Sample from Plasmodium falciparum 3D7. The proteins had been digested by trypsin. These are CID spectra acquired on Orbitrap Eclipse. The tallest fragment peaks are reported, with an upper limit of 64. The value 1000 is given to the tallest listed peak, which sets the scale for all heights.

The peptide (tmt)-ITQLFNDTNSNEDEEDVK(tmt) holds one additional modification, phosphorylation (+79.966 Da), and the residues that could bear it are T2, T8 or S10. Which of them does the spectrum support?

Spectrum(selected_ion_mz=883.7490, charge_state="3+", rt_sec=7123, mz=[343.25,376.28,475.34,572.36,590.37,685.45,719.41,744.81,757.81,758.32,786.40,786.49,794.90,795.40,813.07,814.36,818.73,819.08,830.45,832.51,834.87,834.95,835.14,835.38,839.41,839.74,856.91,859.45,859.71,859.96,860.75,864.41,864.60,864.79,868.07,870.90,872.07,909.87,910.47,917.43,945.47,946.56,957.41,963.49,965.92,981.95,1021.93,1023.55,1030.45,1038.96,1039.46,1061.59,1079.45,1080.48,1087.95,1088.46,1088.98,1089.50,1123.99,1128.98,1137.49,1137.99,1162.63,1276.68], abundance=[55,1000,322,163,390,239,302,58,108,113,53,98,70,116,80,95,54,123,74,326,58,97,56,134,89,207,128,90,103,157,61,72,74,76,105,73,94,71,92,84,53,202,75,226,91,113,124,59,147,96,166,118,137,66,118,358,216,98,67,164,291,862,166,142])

The residue carrying it is S10: (tmt)-ITQLFNDTNS(ph)NEDEEDVK(tmt). ion(s): b8 at 1162.63 and b9 at 1276.68 | fits: S10 | does not fit: T8. The observation of b4 at 685.45, b5 at 832.51 and b6 at 946.56 is consistent with S10 and inconsistent with T2.

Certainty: high, 98%
Fragment matches:
343.25  b1
376.28  y1
475.34  y2
572.36  b3
590.37  y3
685.45  b4
719.41  y4
830.45  y5-H2O
832.51  b5
945.47  y6-H2O
946.56  b6
963.49  y6
1030.45  y15-H2O^2+
1061.59  b7
1162.63  b8
1276.68  b9